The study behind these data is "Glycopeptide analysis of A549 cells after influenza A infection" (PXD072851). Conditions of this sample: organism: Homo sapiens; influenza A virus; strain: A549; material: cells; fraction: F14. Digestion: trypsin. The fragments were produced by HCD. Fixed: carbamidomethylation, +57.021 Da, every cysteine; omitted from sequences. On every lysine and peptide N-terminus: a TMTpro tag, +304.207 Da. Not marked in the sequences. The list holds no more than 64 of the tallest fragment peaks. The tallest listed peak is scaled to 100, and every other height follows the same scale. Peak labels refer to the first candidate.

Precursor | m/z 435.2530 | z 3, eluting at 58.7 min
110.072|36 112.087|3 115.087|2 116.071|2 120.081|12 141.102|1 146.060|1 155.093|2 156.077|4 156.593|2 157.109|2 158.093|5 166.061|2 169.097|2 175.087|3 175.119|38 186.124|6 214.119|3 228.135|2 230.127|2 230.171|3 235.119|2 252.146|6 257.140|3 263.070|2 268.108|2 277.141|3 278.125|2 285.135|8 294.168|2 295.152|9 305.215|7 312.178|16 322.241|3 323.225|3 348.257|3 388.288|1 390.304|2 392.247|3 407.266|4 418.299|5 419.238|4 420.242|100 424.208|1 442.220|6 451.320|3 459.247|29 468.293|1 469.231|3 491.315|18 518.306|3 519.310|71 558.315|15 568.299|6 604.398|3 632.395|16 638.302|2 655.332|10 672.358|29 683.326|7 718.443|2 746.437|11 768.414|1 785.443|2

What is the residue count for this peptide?
Length: 8 residues.

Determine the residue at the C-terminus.
Residue: arginine (R).

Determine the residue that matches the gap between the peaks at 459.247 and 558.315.
Subtraction gives 99.068, which matches the residue mass of valine (V) (99.068).

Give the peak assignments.
y1 +R = 175.12 | y2 +H = 312.18 | y2 2+ = 156.59 | y3 +F = 459.25 | y3 2+ = 230.13 | y4 +V = 558.32 | y5 +N = 672.36 | y6 +I = 785.44 | b1 +D = 420.24 | b2 +V = 519.31 | b3 +I = 632.40 | b4 +N = 746.44 | y1-H2O = 157.11 | y1-NH3 = 158.09 | y2-H2O = 294.17 | y2-NH3 = 295.15 | y3-NH3 = 442.22 | y5-NH3 = 655.33 | y6-NH3 = 768.41 | a1 = 392.25 | a2 = 491.32 | a3 = 604.40 | a4 = 718.44 | internal NV-CO = 186.12 | internal NV = 214.12 | internal IN = 228.14 | internal FH-CO = 257.14 | internal FH = 285.14 | H immonium = 110.07 | R-NH3 immonium = 112.09 | F immonium = 120.08 | cleaved tag = 305.22

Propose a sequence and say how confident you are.
DVINVFHR
Confidence: confident

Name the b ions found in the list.
b1, b2, b3 and b4.

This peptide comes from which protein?
Cyclin-L2 (CCNL2, Q96S94, Homo sapiens), residues 143 to 150.